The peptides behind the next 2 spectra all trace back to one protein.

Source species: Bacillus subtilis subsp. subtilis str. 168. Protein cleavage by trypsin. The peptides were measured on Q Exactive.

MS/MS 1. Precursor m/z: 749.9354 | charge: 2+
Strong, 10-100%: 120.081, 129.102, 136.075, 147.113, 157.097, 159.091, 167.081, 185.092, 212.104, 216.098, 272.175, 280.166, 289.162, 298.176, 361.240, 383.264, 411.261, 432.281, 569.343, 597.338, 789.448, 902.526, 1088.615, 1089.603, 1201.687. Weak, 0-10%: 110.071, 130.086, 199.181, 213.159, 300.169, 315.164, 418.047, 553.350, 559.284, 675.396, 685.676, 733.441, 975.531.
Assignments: 147.113: y1; 361.240: y3; 432.281: y4; 675.396: y7; 789.448: y8; 902.526: y9; 1088.615: y10; 1201.687: y11; 185.092: b2; 298.176: b3; 411.261: b4; 597.338: b5; 129.102: y1-H2O; 130.086: y1-NH3; 167.081: b2-H2O; 280.166: b3-H2O; 157.097: a2; 383.264: a4; 569.343: a5; 272.175: int(LW-CO); 300.169: int(LW); 315.164: int(INS); 159.091: immonium W
Top hit: PSLLWINSGVATLK 99%

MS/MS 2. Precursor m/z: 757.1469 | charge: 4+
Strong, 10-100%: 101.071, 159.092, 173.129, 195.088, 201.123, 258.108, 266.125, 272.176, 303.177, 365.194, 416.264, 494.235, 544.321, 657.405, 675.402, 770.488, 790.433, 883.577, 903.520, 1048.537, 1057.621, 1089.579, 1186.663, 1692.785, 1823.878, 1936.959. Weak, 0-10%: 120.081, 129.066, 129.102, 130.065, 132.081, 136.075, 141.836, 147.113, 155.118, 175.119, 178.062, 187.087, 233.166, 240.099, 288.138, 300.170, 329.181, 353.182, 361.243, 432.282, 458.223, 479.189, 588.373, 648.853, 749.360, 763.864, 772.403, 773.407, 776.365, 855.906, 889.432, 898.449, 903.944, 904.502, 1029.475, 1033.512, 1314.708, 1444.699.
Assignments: 147.113: y1; 361.243: y3; 432.282: y4; 588.373: y6; 675.402: y7; 790.433: y8; 903.520: y9; 1089.579: y10; 195.088: b2; 266.125: b3; 365.194: b4; 494.235: b5; 749.360: b8; 1048.537: b11; 763.864: b15 2+; 855.906: b17 2+; 1823.878: b18; 1936.959: b19; 129.102: y1-H2O; 657.405: y7-H2O; 773.407: y8-NH3; 1692.785: b17-H2O; 173.129: int(SL-CO); 201.123: int(SL); 272.176: int(LW-CO); 300.170: int(LW); 329.181: int(GVAT); 479.189: int(PHED); 159.092: immonium W
Top hit: GHAVEPSASLVPHEDPSLLWIN[+0.9840]SGVATLK 99%

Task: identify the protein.
Alanine--tRNA ligase (alaS, O34526).

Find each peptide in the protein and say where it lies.
GHAVEPSASLVPHEDPSLLWINSGVATLK (21-49), PSLLWINSGVATLK (36-49).

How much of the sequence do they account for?
29 of its 878 residues (3%).